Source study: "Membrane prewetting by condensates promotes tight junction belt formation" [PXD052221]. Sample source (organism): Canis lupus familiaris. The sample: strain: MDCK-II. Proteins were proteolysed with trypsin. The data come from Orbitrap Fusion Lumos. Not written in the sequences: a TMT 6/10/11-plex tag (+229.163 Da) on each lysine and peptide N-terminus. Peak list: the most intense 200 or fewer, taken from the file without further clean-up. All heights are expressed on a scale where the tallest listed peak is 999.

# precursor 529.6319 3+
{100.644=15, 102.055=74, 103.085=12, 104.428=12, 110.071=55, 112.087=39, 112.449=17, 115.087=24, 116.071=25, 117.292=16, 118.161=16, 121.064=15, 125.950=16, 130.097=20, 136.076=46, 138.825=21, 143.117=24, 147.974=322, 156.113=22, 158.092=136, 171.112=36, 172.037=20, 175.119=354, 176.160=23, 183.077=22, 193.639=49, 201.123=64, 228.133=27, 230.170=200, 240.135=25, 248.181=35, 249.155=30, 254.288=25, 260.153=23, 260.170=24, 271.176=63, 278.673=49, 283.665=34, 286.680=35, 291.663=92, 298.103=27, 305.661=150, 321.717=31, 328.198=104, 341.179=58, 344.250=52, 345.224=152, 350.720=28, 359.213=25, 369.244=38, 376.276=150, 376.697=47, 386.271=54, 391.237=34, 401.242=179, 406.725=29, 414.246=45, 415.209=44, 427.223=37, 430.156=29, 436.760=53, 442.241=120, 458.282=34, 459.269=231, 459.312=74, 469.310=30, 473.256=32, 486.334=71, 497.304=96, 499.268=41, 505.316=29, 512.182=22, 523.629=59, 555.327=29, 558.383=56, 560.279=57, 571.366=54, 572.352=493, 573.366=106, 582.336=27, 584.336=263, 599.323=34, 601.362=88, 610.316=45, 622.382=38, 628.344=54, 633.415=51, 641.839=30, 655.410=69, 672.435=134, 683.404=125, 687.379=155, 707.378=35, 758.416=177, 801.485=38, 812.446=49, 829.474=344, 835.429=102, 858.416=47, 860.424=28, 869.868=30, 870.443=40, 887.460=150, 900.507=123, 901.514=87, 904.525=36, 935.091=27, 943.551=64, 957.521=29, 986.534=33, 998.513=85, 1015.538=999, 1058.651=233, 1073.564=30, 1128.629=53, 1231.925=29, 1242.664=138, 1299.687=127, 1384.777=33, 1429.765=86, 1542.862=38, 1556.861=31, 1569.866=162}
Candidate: RQSVEADINGLR
Confidence: 99%
Modified residues: only the fixed ones
Mass error: -0.0 ppm
Cleavages seen: 11 of 11
Observed mass: 1585.874 Da
Specificity: one end was not made by the enzyme
Ions assigned: 102.06 is E immonium | 112.09 is R-17 immonium | 143.12 is int. GL-28 | 158.09 is y1-17 | 171.11 is int. GL | 175.12 is y1 | 193.64 is b1(2+) | 228.13 is int. IN | 230.17 is whole tag | 249.16 is b2-17(2+) | 271.18 is y2-17 | 286.68 is y5(2+) | 328.20 is y3-17 | 345.22 is y3 | 350.72 is b4(2+) | 386.27 is b1 | 406.73 is b5-17(2+) | 442.24 is y4-17 | 459.27 is y4 | 486.33 is a2 | 497.30 is b2-17 | 499.27 is b7-18(2+) | 523.63 is precursor-18(3+) | 555.33 is y5-17 | 572.35 is y5 | 573.37 is a3 | 584.34 is b3-17 | 601.36 is b3 | 641.84 is b10-17(2+) | 683.40 is b4-17 | 687.38 is y6 | 758.42 is y7 | 812.45 is b5-17 | 829.47 is b5 | 887.46 is y8 | 900.51 is b6 | 901.51 is b6 M+1 | 986.53 is y9 | 998.51 is b7-17 | 1015.54 is b7 | 1073.56 is y10 | 1128.63 is b8 | 1242.66 is b9 | 1299.69 is b10